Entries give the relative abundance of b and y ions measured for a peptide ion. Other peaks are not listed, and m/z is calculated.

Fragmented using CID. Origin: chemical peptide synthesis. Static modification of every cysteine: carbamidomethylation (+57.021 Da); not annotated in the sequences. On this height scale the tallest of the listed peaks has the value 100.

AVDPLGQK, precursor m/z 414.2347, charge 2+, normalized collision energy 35
147.113 <1%> y1+
171.113 <41%> b2+
223.142 <1%> y4++
271.668 <1%> y5++
275.171 <1%> y2+
286.140 <37%> b3+
329.182 <9%> y6++
332.193 <3%> y3+
378.716 <4%> y7++
383.193 <1%> b4+
445.277 <1%> y4+
496.277 <2%> b5+
542.330 <55%> y5+
553.298 <1%> b6+
657.357 <100%> y6+
681.357 <2%> b7+
756.425 <1%> y7+

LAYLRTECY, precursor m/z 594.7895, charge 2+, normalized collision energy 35
182.081 <8%> y1+
185.128 <11%> b2+
342.112 <52%> y2+
348.192 <26%> b3+
424.237 <2%> b7++
461.276 <10%> b4+
471.154 <5%> y3+
502.729 <100%> y7++
504.253 <88%> b8++
538.247 <4%> y8++
572.202 <31%> y4+
617.377 <39%> b5+
718.425 <14%> b6+
728.303 <55%> y5+
841.387 <50%> y6+
847.467 <86%> b7+
1004.451 <98%> y7+
1007.498 <41%> b8+
1075.488 <10%> y8+

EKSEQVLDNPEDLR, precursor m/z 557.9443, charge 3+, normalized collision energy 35
173.092 <1%> b3++
175.119 <3%> y1+
202.119 <1%> y3++
237.613 <1%> b4++
258.145 <1%> b2+
266.640 <1%> y4++
288.203 <44%> y2+
301.643 <1%> b5++
315.166 <1%> y5++
345.177 <3%> b3+
351.177 <7%> b6++
403.230 <15%> y3+
407.719 <19%> b7++
429.701 <17%> y7++
474.219 <3%> b4+
532.273 <19%> y4+
535.777 <17%> y9++
570.780 <2%> b10++
602.278 <9%> b5+
629.325 <100%> y5+
635.302 <5%> b11++
664.328 <1%> y11++
692.815 <22%> b12++
701.346 <30%> b6+
707.844 <7%> y12++
743.368 <30%> y6+
749.357 <5%> b13++
771.892 <8%> y13++
814.430 <14%> b7+
858.395 <48%> y7+
929.457 <14%> b8+
971.479 <10%> y8+
1043.500 <18%> b9+
1070.548 <1%> y9+
1140.553 <1%> b10+
1198.606 <1%> y10+
1269.596 <1%> b11+

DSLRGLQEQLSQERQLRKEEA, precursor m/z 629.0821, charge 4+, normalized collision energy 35
203.066 <2%> b2+
211.450 <1%> y5+++
219.098 <1%> y2+
249.145 <1%> y6+++
265.140 <1%> b5++
291.831 <1%> y7+++
316.150 <3%> b3+
321.682 <5%> b6++
343.865 <6%> y8+++
348.140 <2%> y3+
373.214 <1%> y6++
385.711 <5%> b7++
386.879 <4%> y9+++
429.565 <5%> y10+++
437.243 <1%> y7++
450.233 <13%> b8++
458.576 <9%> y11+++
472.251 <11%> b4+
476.235 <4%> y4+
496.271 <11%> y12+++
514.262 <13%> b9++
515.294 <19%> y8++
529.273 <8%> b5+
538.957 <9%> y13+++
547.617 <7%> b14+++
570.804 <32%> b10++
579.815 <10%> y9++
581.971 <13%> y14+++
624.657 <1%> y15+++
632.336 <1%> y5+
642.357 <26%> b6+
643.844 <16%> y10++
662.352 <1%> y16+++
687.360 <100%> y11++
733.393 <21%> y18+++
742.871 <7%> b13++
743.902 <98%> y12++
765.744 <29%> b19+++
770.416 <27%> b7+
807.932 <34%> y13++
808.758 <45%> b20+++
820.921 <9%> b14++
872.453 <62%> y14++
873.479 <14%> y7+
884.950 <4%> b15++
899.458 <19%> b8+
936.482 <7%> y15++
941.492 <5%> b16++
1019.543 <1%> b17++
1021.535 <3%> y17++
1027.517 <7%> b9+
1029.580 <3%> y8+
1083.591 <2%> b18++
1099.585 <1%> y18++
1140.601 <1%> b10+
1148.112 <1%> b19++
1158.623 <1%> y9+
1486.797 <1%> y12+